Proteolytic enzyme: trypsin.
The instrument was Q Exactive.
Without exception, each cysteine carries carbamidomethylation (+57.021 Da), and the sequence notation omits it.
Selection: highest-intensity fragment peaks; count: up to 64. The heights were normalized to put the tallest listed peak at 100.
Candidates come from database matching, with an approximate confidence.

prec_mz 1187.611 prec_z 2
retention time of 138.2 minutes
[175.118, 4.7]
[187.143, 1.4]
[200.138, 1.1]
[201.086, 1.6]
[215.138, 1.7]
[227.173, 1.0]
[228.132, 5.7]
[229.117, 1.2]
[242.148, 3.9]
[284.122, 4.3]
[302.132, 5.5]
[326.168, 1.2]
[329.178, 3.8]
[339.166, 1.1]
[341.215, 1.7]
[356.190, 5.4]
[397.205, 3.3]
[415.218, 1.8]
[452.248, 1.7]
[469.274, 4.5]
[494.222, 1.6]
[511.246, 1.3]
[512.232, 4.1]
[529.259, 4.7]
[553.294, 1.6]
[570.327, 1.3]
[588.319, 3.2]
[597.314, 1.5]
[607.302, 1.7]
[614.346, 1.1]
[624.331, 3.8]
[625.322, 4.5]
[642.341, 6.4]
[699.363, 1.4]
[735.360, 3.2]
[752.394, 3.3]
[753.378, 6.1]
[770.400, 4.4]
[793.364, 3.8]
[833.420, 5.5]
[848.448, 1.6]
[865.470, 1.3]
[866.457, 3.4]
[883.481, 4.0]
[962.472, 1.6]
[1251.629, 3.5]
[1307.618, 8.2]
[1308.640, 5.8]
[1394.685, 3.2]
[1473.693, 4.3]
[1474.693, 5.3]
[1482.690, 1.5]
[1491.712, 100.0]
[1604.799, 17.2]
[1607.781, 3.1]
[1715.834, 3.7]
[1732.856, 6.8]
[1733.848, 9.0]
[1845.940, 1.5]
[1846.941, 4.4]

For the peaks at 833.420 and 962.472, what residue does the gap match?
The residue matching the gap of 129.052 is glutamate (E), residue mass 129.043.

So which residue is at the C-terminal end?
R, that is, arginine.

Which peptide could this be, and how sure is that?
{"AETLNLQIPSPTFEGSTGGWLR": "99%"}

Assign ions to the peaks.
y1 (175.118), internal-TL-CO (187.143), internal-LN-CO (200.138), b2 (201.086), internal-TL (215.138), internal-LN (228.132), internal-LQ (242.148), b3-H2O (284.122), b3 (302.132), internal-TLN (329.178), internal-LNL (341.215), internal-NLQ (356.190), b4-H2O (397.205), b4 (415.218), internal-LNLQ (469.274), b5-H2O (511.246), b5-NH3 (512.232), b5 (529.259), y5 (588.319), a6 (614.346), b6-H2O (624.331), b6 (642.341), b7-H2O (752.394), b7-NH3 (753.378), b7 (770.400), y8 (833.420), b8-H2O (865.470), b8-NH3 (866.457), b8 (883.481), y9 (962.472), y14-H2O (1473.693), y14-NH3 (1474.693), y14 (1491.712), y15 (1604.799), y16-NH3 (1715.834), y16 (1732.856), y16 iso1 (1733.848), y17 (1845.940)

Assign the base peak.
Peak m/z 1491.712 -> y14: the last 14 residues (PSPTFEGSTGGWLR), charge 1+.

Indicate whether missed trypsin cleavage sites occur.
It has none.

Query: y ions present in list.
y1, y5, y8, y9, y14, y15, y16 and y17.